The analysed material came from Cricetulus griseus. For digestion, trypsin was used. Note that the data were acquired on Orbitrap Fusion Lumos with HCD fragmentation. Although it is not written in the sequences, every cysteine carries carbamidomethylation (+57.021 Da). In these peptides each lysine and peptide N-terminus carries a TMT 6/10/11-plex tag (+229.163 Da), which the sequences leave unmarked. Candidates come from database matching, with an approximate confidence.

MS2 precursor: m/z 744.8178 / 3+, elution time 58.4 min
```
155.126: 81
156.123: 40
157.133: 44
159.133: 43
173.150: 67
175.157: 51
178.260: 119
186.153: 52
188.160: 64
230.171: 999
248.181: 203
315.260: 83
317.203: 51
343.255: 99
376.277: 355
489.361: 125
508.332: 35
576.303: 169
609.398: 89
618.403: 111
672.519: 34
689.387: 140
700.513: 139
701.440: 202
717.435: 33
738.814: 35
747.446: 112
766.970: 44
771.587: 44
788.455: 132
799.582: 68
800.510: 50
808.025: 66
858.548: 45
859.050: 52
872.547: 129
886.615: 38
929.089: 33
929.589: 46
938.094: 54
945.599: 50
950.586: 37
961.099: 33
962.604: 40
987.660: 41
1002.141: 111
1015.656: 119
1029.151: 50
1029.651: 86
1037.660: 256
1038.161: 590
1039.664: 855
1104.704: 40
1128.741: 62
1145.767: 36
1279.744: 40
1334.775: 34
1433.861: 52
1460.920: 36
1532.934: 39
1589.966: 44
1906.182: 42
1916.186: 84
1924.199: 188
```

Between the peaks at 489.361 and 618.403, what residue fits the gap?
The residue matching the gap of 129.042 is glutamate (E), residue mass 129.043.

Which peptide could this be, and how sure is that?
1. LKVSELKEELK	99%

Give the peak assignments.
376.277 = y1, 489.361 = y2, 618.403 = y3, 747.446 = y4, 1104.704 = y5, 609.398 = y6^2, 1433.861 = y8, 717.435 = y8^2, 1532.934 = y9, 766.970 = y9^2, 945.599 = y10^2, 343.255 = b1, 700.513 = b2, 799.582 = b3, 886.615 = b4, 1015.656 = b5, 508.332 = b5^2, 1128.741 = b6, 808.025 = b8^2, 872.547 = b9^2, 929.089 = b10^2, 315.260 = a1, 672.519 = a2, 771.587 = a3, 987.660 = a5, 738.814 = prec-H2O^3, 230.171 = whole tag, 929.589 = b10^2 isotope

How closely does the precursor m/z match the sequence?
A theoretical m/z of 744.8165 puts the error at +1.8 ppm.